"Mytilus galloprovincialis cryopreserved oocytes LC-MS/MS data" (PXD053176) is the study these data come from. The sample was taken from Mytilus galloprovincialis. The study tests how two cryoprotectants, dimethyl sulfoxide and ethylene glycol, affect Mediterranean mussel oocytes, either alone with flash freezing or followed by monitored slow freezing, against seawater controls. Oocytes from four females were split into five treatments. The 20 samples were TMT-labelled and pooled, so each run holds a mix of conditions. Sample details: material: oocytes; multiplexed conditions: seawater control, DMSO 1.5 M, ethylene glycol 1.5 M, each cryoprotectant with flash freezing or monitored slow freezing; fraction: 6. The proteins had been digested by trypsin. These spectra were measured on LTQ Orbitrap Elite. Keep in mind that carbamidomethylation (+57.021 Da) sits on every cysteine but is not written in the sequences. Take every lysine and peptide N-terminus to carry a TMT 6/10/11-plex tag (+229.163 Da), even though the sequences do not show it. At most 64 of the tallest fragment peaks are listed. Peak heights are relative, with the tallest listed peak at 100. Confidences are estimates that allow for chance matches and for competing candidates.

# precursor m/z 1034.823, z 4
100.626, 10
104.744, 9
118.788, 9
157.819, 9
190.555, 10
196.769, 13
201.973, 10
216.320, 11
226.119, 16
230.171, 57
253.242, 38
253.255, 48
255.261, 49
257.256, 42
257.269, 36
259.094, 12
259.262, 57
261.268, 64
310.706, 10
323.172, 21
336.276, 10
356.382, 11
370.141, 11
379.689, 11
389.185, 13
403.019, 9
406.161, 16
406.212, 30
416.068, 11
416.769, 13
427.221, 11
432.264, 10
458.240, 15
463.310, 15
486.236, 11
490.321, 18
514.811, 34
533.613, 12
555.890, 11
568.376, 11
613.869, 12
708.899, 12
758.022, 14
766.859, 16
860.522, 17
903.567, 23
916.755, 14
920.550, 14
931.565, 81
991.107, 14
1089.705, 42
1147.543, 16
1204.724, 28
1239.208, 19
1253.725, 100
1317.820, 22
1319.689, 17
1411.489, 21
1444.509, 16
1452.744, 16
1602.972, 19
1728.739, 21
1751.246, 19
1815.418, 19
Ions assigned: y3 +GGK (490.32), y6 +ELK (1089.71), y7 +D (1204.72), y8 +I (1317.82), y11 +SVV (1602.97), b4 (860.52), b5 +A (931.57), b6(2+) +P (514.81), b8 +PQ (1253.73), b9(2+) +Y (708.90), a5 (903.57), PPQ internal (323.17), PQY internal (389.19), FEE internal (406.16), PPQY internal (486.24), cleaved tag (230.17)
Possible peptides:
1. KGESAPPQYYTVFEEVSYSVVIDELKGGK (very likely)
Mods: only the fixed ones | Elemental formula: C179[13C]16H303N37[15N]4O56 | Intensity explained: 37% | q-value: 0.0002 | Precursor neutral mass: 4135.263 Da